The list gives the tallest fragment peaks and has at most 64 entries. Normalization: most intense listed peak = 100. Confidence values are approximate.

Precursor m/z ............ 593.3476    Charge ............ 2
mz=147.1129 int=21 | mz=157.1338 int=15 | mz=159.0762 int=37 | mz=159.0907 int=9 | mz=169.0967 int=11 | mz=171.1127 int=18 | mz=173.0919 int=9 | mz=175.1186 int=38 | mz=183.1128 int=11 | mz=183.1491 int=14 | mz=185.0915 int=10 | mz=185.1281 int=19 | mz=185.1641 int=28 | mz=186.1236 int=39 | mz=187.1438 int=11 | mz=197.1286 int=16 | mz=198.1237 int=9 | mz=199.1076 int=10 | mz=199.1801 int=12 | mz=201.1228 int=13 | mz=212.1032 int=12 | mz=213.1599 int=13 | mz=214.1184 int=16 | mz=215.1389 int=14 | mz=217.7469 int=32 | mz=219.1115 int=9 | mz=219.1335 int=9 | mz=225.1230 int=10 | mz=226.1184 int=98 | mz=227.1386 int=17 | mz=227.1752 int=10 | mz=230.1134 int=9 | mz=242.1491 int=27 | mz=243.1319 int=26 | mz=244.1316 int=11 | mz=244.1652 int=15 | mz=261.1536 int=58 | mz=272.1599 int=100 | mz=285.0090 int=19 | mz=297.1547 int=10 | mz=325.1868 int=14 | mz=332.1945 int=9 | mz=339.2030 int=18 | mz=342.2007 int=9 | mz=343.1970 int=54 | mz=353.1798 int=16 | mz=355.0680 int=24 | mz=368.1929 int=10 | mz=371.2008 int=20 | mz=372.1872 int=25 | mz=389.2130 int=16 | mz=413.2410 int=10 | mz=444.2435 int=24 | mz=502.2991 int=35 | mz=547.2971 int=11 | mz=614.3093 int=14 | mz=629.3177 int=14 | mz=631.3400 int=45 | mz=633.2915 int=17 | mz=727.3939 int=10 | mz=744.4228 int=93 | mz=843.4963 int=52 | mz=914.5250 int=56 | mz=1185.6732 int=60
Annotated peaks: 147.1129 is y1 +K, 261.1536 is y2 +N, 389.2130 is y3 +Q, 502.2991 is y4 +L, 631.3400 is y5 +E, 744.4228 is y6 +L, 843.4963 is y7 +V, 914.5250 is y8 +A, 159.0762 is b2 +TG, 272.1599 is b3 +L, 343.1970 is b4 +A, 244.1316 is y2-NH3, 371.2008 is y3-H2O, 372.1872 is y3-NH3, 614.3093 is y5-NH3, 727.3939 is y6-NH3, 413.2410 is y7-H2O 2+, 325.1868 is b4-H2O, 244.1652 is a3, 157.1338 is internal LA-CO, 171.1127 is internal GL, 185.1281 is internal LA, 185.1641 is internal VL-CO, 213.1599 is internal VL, 215.1389 is internal LE-CO, 225.1230 is internal LE-H2O, 242.1491 is internal LQ, 243.1319 is internal LE, 342.2007 is internal VLE
Likeliest peptide: TGLAVLELQNK
Confidence: 99%
Modifications: none
Formula: C52H92N14O17
Monoisotopic mass: 1184.6765 Da
Precursor error: +3.5 ppm
Intensity explained: 57%
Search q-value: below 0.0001
Protein's organism: Homo sapiens
Neutral mass: 1184.681 Da
Order taken from the database: T1-G2

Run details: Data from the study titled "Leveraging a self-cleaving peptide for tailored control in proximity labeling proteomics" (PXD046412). The sample was sourced from Homo sapiens. The sample: material: cells; extract: streptavidin pull-down of biotinylated proteins. Proteins were proteolysed with trypsin. Measurements were performed with Q Exactive HF as the instrument. Fragment peaks have been charge-reduced to 1+ wherever their charge could be determined.